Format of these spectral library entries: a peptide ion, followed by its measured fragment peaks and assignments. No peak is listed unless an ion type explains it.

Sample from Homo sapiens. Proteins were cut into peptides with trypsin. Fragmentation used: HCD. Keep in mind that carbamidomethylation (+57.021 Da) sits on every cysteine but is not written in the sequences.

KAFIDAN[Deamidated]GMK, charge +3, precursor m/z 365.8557
120.0816[54] imm. F
129.1030[80] y1-H2O+
130.0870[50] y1-NH3+
147.1135[73] y1+
182.1301[10] b2-H2O+
183.1138[13] b2-NH3+
191.1185[10] int. AF-CO
200.1402[14] b2+
201.1246[11] int. ID-CO
219.1147[15] int. AF
229.1190[8] int. ID
278.1547[12] y2+
329.1995[41] b3-H2O+
335.1762[100] y3+
347.2091[64] b3+
433.1800[12] y4-NH3+
450.2023[93] y4+
460.2926[47] b4+
521.2421[29] y5+
575.3236[37] b5+
618.2571[25] y6-H2O+
636.2700[10] y6+
Confidence: 99%

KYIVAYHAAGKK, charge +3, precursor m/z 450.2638
101.1077[3] a1+
110.0716[66] imm. H
129.1024[100] y1-H2O+
130.0865[14] y1-NH3+
136.0758[40] imm. Y
147.1128[20] y1+
257.1630[3] int. AGK
275.1403[8] b2-NH3+
284.1966[4] int. IVA
292.1664[5] b2+
306.1845[5] y6++
332.2295[5] y3+
372.1666[8] int. AYH
376.2249[5] int. YIV
388.2190[4] b3-NH3+
403.2648[8] y4+
423.2350[7] y8++
438.2430[4] b7++
443.2043[4] int. AYHA
444.5888[10] prec-NH3+++
447.2596[3] int. YIVA
472.7697[15] y9++
474.3045[22] y5+
529.3126[13] y10++
558.3263[4] b5-NH3+
575.3551[4] b5+
602.3348[5] y11-NH3++
610.8454[12] y11++
611.3597[18] y6+
738.4246[8] b6+
774.4287[8] y7+
845.4636[20] y8+
944.5286[17] y9+
946.5148[4] b8+
Confidence: 99%

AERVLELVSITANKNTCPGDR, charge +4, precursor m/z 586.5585
102.0556[12] imm. E
133.0431[10] imm. C(cam)
158.0927[4] y1-NH3+
173.0924[19] a2+
175.1194[52] y1+
222.6134[8] y4++
284.1604[9] int. SIT-H2O
287.1348[9] int. TAN
302.1708[9] int. SIT
342.2016[10] int. VLE
349.6949[8] b6++
357.1853[12] b3+
406.2389[10] b7++
427.1948[4] y4-NH3+
444.2204[75] y4+
455.2846[4] int. VLEL
474.2221[12] y8++
490.2803[4] b9-H2O++
531.2449[12] y9++
558.2457[4] y10-NH3++
566.7593[19] y10++
569.3371[11] b5+
604.2443[14] y5+
608.2818[4] y11-H2O++
608.7792[15] y11-NH3++
617.2883[45] y11++
670.3875[8] a6+
673.8238[8] y12++
698.3842[100] b6+
705.2990[28] y6+
708.3403[8] y13-H2O++
708.8333[9] y13-NH3++
717.3409[27] y13++
811.4678[94] b7+
819.3418[49] y7+
823.4304[12] y15++
882.5378[12] a8+
910.5479[21] b8+
979.5591[22] b9-H2O+
997.5682[21] b9+
1061.4817[12] y9+
1132.5135[9] y10+
1233.5625[8] y11+
Confidence: 99%

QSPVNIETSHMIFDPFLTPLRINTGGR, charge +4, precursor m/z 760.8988
110.0720[5] imm. H
120.0817[2] imm. F
169.1340[12] int. PV-CO
188.1035[10] a2+
197.1290[5] int. PV
198.0880[11] b2-H2O+
199.0718[3] b2-NH3+
200.1401[3] int. NI-CO
216.0986[9] b2+
217.1351[2] int. PF-CO
228.1346[2] int. NI
245.1303[2] int. PF
296.1248[6] b3-NH3+
311.1721[12] int. PVN
395.1934[4] b4-NH3+
424.2553[2] int. PVNI
481.2852[4] y13+++
492.2924[3] y9++
508.2553[2] b5-H2O+
509.2369[4] b5-NH3+
529.2591[4] int. HMIF
538.2641[8] b10-H2O++
542.8182[3] y10++
599.3590[5] y11++
603.7837[7] b11-H2O++
621.3367[2] b6-H2O+
622.3234[5] b6-NH3+
660.3223[3] b12-H2O++
672.8947[2] y12++
673.3950[3] y12++ 13C
695.7101[4] y18+++
707.1287[6] y25++++
707.3764[12] y25++++ 13C
707.6267[9] y25++++ 13C2
712.9134[2] y13-NH3++
721.4196[100] y13++
724.7228[2] y19+++
750.3813[2] b7-H2O+
756.4008[23] prec-H2O++++
756.6482[44] prec-NH3++++
756.8973[44] prec-NH3++++ 13C
778.9331[9] y14++
791.3721[5] b14-H2O++
801.4175[8] y21+++
801.7509[13] y21+++ 13C
839.1120[8] y22+++
852.4678[21] y15++
877.1280[19] y23+++
909.0099[21] y16++
910.1567[3] y24+++
938.4642[4] b9-H2O+
942.5068[27] y25+++
966.5488[4] y9-NH3+
971.5114[2] y26+++
971.8438[4] y26+++ 13C
974.5319[15] y17++
1043.0608[6] y18++
1076.5082[2] b10-NH3+
1086.5830[4] y19++
1137.0963[5] y20++
1201.6306[4] y21++
Confidence: 99%